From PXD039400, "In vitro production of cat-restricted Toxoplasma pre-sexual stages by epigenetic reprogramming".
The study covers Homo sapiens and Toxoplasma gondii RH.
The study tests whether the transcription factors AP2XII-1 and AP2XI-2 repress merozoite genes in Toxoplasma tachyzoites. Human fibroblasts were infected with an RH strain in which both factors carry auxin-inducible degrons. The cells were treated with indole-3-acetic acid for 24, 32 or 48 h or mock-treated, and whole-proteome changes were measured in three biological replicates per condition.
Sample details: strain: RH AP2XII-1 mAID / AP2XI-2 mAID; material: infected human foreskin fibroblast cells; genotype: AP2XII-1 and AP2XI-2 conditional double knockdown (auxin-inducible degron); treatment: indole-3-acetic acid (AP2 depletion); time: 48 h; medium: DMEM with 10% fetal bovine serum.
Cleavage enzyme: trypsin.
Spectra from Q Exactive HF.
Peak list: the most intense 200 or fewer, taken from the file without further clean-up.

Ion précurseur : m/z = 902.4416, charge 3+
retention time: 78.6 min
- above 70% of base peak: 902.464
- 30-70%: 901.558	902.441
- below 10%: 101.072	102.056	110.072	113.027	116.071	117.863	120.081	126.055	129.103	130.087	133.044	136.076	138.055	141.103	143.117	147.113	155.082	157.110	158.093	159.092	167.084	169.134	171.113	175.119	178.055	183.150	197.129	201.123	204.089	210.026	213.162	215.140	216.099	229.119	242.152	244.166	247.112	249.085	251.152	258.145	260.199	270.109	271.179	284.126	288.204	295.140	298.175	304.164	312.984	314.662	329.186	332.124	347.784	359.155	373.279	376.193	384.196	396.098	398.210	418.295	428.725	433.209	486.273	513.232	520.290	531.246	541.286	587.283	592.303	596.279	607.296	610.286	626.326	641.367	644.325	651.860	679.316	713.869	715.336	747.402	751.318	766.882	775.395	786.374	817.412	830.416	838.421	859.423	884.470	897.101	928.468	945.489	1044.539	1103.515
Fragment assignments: 175.12 (y1 +R) | 304.16 (y2 +E) | 433.21 (y3 +E) | 587.28 (y5 +GP) | 715.34 (y7 +GA) | 786.37 (y8 +A) | 1103.52 (y11 +GPY) | 157.11 (b2^2+ +RR) | 314.66 (b5^2+ +GEE) | 520.29 (b10^2+) | 592.30 (b12^2+ +GS) | 830.42 (b18^2+) | 158.09 (y1-NH3) | 513.23 (y4-NH3) | 679.32 (y15-H2O^2+) | 838.42 (b8-NH3) | 713.87 (b15-H2O^2+) | 902.44 (precursor^3+) | 216.10 (int(AGS)) | 242.15 (int(LAG)) | 284.13 (int(GPE)) | 329.19 (int(LAGS)) | 102.06 (immonium E) | 120.08 (immonium F) | 136.08 (immonium Y)
Peptide candidates:
1) RRGEEGAVLAGSFGGSAGPYAGAGPEER [highly likely, 90%]
Theoretical neutral mass: 2704.2954 Da
Precursor mass error: +2.8 ppm
Matched intensity: 31%
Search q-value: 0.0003
Neutral mass: 2704.303 Da